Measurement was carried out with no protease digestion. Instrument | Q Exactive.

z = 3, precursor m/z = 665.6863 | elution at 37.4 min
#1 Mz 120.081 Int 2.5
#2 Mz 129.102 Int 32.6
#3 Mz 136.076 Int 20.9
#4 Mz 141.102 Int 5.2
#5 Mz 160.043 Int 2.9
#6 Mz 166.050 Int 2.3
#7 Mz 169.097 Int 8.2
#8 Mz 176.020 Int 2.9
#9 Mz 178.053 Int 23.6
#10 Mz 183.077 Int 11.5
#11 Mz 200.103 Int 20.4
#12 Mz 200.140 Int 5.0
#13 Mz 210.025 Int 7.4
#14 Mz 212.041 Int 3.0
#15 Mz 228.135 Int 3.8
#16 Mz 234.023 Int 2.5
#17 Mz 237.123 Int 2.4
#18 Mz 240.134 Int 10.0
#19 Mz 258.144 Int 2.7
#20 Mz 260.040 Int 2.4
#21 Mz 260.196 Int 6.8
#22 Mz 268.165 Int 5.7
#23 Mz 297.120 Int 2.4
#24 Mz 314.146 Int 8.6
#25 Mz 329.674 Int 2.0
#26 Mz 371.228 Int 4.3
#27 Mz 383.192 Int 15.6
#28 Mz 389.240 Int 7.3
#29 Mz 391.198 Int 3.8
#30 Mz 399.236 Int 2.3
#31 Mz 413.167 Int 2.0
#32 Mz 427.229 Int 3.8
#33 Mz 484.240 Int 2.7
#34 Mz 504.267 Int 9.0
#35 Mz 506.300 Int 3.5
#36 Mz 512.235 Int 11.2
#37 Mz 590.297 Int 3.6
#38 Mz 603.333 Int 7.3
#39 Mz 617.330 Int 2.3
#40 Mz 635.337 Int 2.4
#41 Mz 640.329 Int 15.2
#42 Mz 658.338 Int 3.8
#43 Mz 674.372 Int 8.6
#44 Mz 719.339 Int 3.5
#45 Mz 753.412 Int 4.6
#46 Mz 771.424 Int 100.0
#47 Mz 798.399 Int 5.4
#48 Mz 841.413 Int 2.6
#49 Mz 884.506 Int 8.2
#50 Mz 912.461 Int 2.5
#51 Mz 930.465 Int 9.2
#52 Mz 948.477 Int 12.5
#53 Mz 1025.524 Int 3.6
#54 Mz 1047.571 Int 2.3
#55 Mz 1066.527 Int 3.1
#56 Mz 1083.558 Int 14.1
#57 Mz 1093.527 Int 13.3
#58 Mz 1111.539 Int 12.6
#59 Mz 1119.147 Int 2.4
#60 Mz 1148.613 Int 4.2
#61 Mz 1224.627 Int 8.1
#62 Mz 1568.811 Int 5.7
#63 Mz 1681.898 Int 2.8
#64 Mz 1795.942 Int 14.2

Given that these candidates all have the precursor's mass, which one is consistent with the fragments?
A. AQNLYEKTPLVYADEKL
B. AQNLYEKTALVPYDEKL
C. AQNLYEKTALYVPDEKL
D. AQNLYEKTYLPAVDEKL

The answer is D. For the b and y ions, the match counts are 14 for A, 14 for B, 14 for C and 20 for D.

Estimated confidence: 99%
Assignments: 136.076 Imm-Y | 141.102 int(PA-CO) | 169.097 int(PA) | 183.077 b2-NH3 | 200.103 b2 | 200.140 int(NL-CO) | 228.135 int(NL) | 240.134 int(EK-H2O) | 258.144 int(EK) | 260.196 y2 | 268.165 int(PAV) | 297.120 b3-NH3 | 314.146 b3 | 371.228 y3-H2O | 383.192 int(PAVD) | 389.240 y3 | 391.198 int(NLY) | 399.236 a4 | 427.229 b4 | 504.267 y4 | 506.300 int(KTYL) | 512.235 int(PAVDE) | 590.297 b5 | 603.333 y5 | 640.329 int(PAVDEK) | 674.372 y6 | 719.339 b6 | 753.412 y7-H2O | 771.424 y7 | 884.506 y8 | 930.465 b8-H2O | 948.477 b8 | 1047.571 y9 | 1093.527 b9-H2O | 1111.539 b9 | 1148.613 y10 | 1224.627 b10 | 1568.811 y13 | 1681.898 y14 | 1795.942 y15